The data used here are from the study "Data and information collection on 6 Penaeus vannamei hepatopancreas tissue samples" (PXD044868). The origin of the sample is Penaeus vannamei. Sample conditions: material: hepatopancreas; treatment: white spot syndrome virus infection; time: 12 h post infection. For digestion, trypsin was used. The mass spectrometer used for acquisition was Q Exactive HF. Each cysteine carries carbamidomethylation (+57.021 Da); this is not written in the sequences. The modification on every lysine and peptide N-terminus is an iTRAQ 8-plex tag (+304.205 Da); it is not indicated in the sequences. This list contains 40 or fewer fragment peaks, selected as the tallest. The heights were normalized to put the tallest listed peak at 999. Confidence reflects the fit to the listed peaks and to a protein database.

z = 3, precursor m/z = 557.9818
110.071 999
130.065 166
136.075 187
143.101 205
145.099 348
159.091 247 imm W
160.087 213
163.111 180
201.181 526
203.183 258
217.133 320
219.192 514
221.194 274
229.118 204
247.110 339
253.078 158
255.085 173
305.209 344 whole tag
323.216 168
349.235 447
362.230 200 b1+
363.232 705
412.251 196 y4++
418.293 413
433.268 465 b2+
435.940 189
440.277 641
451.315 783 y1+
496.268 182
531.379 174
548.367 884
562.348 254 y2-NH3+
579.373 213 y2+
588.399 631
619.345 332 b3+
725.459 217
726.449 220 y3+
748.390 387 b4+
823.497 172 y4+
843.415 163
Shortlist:
1. GAWETPFQK, probability 0.99
Chemical formula: C64[13C]14H118N18[15N]2O20
Precursor error: -0.4 ppm
Matched intensity: 28%
Backbone bonds with an ion: 8 of 8
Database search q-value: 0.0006